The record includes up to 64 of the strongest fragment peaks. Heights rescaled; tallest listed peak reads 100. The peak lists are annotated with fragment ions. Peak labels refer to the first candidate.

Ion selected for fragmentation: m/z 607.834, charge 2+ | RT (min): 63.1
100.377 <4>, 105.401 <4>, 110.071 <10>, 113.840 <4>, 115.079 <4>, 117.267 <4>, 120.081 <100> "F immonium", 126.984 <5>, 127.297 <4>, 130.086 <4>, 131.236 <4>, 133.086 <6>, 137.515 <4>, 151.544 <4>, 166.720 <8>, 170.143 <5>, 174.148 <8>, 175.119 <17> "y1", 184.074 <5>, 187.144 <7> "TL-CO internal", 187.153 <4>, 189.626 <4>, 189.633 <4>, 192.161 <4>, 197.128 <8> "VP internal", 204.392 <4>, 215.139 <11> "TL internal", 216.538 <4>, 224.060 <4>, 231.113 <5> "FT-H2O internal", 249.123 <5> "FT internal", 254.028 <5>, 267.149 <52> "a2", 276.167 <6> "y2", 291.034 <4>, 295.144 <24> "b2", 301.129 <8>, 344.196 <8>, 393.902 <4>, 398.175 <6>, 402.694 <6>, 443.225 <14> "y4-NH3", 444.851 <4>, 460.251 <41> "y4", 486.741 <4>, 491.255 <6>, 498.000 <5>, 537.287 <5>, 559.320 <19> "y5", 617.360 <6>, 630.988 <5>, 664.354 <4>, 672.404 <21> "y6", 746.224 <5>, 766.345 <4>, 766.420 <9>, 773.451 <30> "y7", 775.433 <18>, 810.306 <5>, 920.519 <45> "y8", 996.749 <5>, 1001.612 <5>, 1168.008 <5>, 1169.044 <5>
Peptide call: FFFTLVPSTR - 0.99
Theoretical neutral mass: 1213.6495 Da
Observed mass: 1213.653 Da

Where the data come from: This sample is of Homo sapiens origin. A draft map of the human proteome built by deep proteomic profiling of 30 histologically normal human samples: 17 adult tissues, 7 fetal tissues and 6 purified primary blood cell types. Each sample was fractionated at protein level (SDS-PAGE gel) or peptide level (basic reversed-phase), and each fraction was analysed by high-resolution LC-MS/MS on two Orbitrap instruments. Sample details: clinical group: histologically normal; time: adult; material: lung; extract: basic reversed-phase peptide fractionation; method: basic reversed-phase fractionation, LTQ Orbitrap Velos; fraction: 02. How were the ions fragmented? By HCD.